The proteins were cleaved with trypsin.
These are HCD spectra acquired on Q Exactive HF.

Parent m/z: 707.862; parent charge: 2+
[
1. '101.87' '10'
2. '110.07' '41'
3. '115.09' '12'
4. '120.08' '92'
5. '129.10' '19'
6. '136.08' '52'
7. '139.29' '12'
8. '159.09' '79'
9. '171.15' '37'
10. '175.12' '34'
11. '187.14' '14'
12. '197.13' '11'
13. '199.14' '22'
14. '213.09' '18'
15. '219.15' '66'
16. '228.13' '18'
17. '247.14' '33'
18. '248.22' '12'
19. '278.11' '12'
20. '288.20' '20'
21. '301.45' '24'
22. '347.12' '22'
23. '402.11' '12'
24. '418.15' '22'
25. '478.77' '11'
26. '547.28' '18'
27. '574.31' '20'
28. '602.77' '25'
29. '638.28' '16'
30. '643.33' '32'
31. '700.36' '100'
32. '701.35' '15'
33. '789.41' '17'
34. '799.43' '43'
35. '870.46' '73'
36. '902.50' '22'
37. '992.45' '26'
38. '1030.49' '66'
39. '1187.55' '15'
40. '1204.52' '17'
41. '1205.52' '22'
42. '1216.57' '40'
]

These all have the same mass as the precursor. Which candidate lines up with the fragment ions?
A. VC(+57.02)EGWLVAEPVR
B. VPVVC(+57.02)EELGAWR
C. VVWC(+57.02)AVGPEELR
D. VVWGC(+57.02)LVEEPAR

(C)

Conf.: very strong, 99%
Assigned peaks: [(159.09, "imm(W)"), (171.15, "a2"), (175.12, "y1"), (199.14, "b2"), (228.13, "internal AVG"), (288.20, "y2"), (347.12, "internal WC(+57.02)"), (418.15, "internal WC(+57.02)A"), (643.33, "y5"), (700.36, "y6"), (799.43, "y7"), (870.46, "y8"), (1030.49, "y9"), (1216.57, "y10")]